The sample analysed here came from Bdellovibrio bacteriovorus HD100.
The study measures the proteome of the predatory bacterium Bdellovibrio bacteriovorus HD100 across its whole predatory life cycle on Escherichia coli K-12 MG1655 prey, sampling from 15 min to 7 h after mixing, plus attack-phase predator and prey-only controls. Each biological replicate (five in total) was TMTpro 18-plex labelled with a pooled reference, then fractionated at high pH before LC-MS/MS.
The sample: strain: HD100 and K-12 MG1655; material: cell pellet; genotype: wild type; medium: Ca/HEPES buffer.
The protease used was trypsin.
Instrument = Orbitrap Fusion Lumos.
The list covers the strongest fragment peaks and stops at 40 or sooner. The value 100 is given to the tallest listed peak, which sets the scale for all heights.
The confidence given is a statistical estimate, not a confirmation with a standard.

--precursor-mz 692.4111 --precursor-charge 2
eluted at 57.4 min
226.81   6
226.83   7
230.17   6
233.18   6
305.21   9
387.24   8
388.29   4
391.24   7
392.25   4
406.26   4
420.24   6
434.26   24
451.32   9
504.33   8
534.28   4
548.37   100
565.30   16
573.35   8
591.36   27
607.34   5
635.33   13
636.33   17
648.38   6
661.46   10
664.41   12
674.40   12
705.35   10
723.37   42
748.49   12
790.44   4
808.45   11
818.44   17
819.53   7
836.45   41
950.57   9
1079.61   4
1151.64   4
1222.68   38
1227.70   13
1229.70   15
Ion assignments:
451.32,y1 +K(+304.21)
548.37,y2 +P
661.46,y3 +L
748.49,y4 +S
819.53,y5 +A
950.57,y6 +M
434.26,b1 +(+304.21)-E
565.30,b2 +M
636.33,b3 +A
723.37,b4 +S
836.45,b5 +L
705.35,b4-H2O
818.44,b5-H2O
406.26,a1
808.45,a5
305.21,cleaved tag
Best candidate: (+304.21)-EMASLPK(+304.21) (99%)
Mods: a TMTpro tag on the N-terminus and a TMTpro tag on K7
Elemental formula: C49[13C]14H108N10[15N]4O17S
Intensity explained: 59%
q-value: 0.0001
Source protein: Phenylalanine--tRNA ligase alpha subunit (pheS, Q6MMJ2)
Observed mass: 1382.808 Da
Stretches of unproven order: none